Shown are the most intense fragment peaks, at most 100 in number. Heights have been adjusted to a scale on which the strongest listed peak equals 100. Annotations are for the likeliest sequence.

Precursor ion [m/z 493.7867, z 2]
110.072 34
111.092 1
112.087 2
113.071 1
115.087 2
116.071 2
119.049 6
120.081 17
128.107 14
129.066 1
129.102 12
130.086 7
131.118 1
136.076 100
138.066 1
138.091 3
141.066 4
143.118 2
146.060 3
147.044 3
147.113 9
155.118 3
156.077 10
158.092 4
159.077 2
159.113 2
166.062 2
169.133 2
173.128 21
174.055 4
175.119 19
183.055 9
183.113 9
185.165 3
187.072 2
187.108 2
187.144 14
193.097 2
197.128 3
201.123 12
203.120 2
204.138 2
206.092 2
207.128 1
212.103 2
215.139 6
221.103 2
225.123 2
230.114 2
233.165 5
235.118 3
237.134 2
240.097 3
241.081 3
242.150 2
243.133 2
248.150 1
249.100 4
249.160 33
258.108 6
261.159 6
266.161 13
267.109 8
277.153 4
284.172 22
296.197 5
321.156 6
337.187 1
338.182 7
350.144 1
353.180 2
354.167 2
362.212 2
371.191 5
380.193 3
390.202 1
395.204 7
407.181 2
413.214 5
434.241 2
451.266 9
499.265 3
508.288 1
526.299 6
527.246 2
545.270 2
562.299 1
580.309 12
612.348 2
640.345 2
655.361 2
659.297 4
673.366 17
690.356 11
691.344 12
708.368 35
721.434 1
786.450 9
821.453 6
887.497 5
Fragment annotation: 147.113 is y1, 284.172 is y2, 413.214 is y3, 526.299 is y4, 673.366 is y5, 337.187 is y5 2+, 786.450 is y6, 887.497 is y7, 201.123 is b2, 129.102 is y1-H2O, 130.086 is y1-NH3, 266.161 is y2-H2O, 395.204 is y3-H2O, 508.288 is y4-H2O, 655.361 is y5-H2O, 183.113 is b2-H2O, 296.197 is b3-H2O, 173.128 is a2, 380.193 is int LEH, 390.202 is int FLE, 110.072 is imm. H, 120.081 is imm. F
Assignment: VTLFLEHK (99%)
Modifications: none | Theoretical neutral mass: 985.5597 Da | Precursor mass error: -0.8 ppm | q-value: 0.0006 | Precursor neutral mass: 985.559 Da | Order taken from the database: none

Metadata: Species listed for the study: Spodoptera frugiperda and Trichoplusia ni. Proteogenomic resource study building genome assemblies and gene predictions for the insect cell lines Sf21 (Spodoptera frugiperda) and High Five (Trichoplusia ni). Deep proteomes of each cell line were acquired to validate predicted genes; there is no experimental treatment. Sample conditions: strain: Sf21; material: cells; extract: tryptic peptides, high pH reversed-phase prefractionated; method: MaxQuant Andromeda peak list, HCD FTMS. Protease: trypsin. These are deconvoluted peaks, so an ion of higher charge, the precursor included, can appear at its 1+ m/z.